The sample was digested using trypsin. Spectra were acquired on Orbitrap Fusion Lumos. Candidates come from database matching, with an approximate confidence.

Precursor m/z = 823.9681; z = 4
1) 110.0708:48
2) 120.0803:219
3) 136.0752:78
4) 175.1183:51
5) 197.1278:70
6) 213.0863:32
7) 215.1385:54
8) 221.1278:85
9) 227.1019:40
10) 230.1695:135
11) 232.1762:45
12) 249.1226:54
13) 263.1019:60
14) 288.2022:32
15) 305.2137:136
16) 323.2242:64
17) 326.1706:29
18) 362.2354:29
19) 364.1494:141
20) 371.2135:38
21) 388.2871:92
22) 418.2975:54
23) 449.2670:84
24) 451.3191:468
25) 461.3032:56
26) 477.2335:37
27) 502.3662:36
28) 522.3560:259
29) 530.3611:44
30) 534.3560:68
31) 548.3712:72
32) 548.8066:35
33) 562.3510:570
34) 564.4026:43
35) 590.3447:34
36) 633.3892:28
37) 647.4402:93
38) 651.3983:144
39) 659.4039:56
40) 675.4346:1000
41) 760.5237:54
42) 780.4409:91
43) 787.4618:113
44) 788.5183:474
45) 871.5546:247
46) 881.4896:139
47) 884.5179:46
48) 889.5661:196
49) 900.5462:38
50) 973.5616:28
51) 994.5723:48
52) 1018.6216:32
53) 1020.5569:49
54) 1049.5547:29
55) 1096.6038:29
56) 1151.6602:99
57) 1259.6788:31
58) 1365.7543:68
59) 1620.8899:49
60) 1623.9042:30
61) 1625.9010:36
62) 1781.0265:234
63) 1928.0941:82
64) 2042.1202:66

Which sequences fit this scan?
(+304.21)-GSLIITFDVDFPK(+304.21)EQLTEEAK(+304.21) - 99%

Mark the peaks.
120.0803 [imm(F)], 197.1278 [internal IT-H2O], 215.1385 [internal IT], 221.1278 [internal TF-CO], 249.1226 [internal TF], 263.1019 [internal FD], 305.2137 [intact tag], 362.2354 [b1+], 364.1494 [internal TFD], 449.2670 [b2+], 451.3191 [y1+], 477.2335 [internal ITFD], 502.3662 [internal PK(+304.21)-CO], 522.3560 [y2+], 530.3611 [internal PK(+304.21)], 534.3560 [a3+], 562.3510 [b3+], 633.3892 [y3-H2O+], 647.4402 [a4+], 651.3983 [y3+], 659.4039 [internal PK(+304.21)E], 675.4346 [b4+], 760.5237 [a5+], 780.4409 [y4+], 787.4618 [internal PK(+304.21)EQ], 788.5183 [b5+], 871.5546 [b6-H2O+], 881.4896 [y5+], 889.5661 [b6+], 900.5462 [internal PK(+304.21)EQL], 994.5723 [y6+], 1018.6216 [b7-H2O+], 1151.6602 [b8+], 1365.7543 [b10+], 1781.0265 [y10+], 1928.0941 [y11+]

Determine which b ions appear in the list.
b1, b2, b3, b4, b5, b6, b8 and b10.

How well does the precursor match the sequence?
The calculated m/z comes out at 823.9679, for an error of +0.3 ppm.

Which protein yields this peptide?
DnaJ homolog subfamily B member 11 (Dnajb11, Q99KV1), residues 316 to 336.

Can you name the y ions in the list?
y1, y2, y3, y4, y5, y6, y10 and y11.